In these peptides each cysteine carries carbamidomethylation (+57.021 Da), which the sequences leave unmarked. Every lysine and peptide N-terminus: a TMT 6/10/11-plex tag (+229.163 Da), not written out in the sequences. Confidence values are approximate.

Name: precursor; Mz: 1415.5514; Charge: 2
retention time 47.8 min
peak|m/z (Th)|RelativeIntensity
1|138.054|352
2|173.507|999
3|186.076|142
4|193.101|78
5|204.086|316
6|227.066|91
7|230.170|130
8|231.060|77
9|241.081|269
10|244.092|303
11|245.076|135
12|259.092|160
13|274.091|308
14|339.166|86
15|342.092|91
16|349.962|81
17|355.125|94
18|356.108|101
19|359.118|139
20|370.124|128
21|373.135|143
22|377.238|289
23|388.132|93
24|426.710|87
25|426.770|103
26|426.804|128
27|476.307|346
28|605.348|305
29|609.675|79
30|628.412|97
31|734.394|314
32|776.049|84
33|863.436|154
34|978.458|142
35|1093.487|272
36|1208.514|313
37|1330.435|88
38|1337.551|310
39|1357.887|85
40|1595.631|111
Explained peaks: b1 (377.238), b2 (476.307), b3 (605.348), b4 (734.394), b5 (863.436), b6 (978.458), b7 (1093.487), b8 (1208.514), b9 (1337.551), b11 (1595.631), y2-H2O (245.076), y3-H2O (373.135), int. DDQ (359.118), int. EEE-H2O (370.124), int. EEE (388.132), cleaved tag (230.170)
Proposed sequence: FVEEEDDDEEEEEENLDDQDE [99%]
Modifications: only the fixed ones
Formula: C111[13C]4H165N24[15N]O58
Calculated monoisotopic mass: 2829.0835 Da
Mass error: +1.7 ppm
Intensity explained: 44%
Bonds covered: 10 of 20
Neutral mass: 2829.088 Da
Termini: one end was not made by the enzyme

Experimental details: The sample comes from Homo sapiens. Sample details: material: pituitary tumour tissue; clinical group: non-functioning pituitary tumour; extract: TiO2 phosphopeptide enrichment; tmt channels: non-invasive/non-recurrent (126), invasive (127, 129), recurrent (130); fraction: bRPLC fraction 2. enzyme=trypsin. Peptides were fragmented with HCD and the spectra were recorded on LTQ Orbitrap.